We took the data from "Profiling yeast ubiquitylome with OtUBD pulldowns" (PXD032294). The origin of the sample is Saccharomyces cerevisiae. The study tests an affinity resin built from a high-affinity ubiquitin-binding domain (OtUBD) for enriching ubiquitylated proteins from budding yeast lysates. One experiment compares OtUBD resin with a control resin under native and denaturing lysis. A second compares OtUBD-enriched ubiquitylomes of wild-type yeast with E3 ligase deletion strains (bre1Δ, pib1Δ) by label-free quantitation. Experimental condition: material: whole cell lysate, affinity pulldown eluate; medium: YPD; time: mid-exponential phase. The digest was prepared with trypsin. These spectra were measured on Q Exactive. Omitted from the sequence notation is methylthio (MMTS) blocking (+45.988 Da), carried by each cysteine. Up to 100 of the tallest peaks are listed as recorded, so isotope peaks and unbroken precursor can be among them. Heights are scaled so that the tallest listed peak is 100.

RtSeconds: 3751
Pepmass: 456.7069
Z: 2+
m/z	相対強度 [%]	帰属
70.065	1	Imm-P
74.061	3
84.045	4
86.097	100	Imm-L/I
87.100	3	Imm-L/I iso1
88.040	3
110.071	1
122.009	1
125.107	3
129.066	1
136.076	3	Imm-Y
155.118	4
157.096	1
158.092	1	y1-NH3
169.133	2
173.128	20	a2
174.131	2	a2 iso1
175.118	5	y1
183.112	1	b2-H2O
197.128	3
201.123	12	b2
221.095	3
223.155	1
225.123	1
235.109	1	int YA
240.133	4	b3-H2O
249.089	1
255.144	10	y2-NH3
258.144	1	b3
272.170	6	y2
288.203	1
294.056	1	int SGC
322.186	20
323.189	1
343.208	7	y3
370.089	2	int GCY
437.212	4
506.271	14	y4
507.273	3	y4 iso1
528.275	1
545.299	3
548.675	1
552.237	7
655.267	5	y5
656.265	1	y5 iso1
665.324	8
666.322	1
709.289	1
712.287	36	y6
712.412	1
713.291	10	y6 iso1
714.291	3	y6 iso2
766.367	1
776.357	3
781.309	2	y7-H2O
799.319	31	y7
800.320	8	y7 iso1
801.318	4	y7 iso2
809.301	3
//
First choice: LSGCYAPR
Posterior probability: 0.99
Runners-up: nothing close
Elemental formula: C38H61N11O11S2
Monoisotopic mass: 911.3993 Da
Precursor mass error: -0.1 ppm
Backbone bonds with an ion: 7 of 7
Protein match: Small ribosomal subunit protein eS4B (RPS4B, P0CX36)
Position in protein: 23-30
Organism: Saccharomyces cerevisiae
Precursor neutral mass: 911.399 Da